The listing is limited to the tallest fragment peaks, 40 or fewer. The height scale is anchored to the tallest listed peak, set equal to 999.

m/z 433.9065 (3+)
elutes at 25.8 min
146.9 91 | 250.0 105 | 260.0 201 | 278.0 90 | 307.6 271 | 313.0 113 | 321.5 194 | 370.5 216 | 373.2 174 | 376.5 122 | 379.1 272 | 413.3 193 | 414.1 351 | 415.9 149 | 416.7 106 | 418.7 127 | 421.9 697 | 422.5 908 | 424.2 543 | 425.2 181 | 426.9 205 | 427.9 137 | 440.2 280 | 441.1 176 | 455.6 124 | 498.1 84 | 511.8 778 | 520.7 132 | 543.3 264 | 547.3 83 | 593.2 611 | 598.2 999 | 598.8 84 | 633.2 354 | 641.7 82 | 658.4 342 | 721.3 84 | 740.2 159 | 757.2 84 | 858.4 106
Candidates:
* NYHQVDIGLIK | very high
PTMs: none | Molecular formula: C59H94N16O17 | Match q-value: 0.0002 | Precursor neutral mass: 1298.698 Da | Residues whose order the peaks leave open: H3-V5, I7-G8
Peak annotations: y(1) at 146.9; y(3) at 373.2; y(6) at 658.4; y(9)^2+ at 511.8; y(10)^2+ at 593.2; b(2) at 278.0; b(5)^2+ at 321.5; b(6) at 757.2; b(9)^2+ at 520.7; y(4)-NH3 at 413.3; a(2) at 250.0; y(2) or b(2)-H2O at 260.0; b(6)^2+ or y(7)^2+ at 379.1; y(5) or b(4) at 543.3

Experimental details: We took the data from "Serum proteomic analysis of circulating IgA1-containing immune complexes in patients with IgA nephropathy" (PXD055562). The specimen is from Homo sapiens. The proteins had been digested by trypsin. What were the spectra measured on? LTQ Orbitrap Velos. Expect fragment mass errors of up to 0.5 m/z.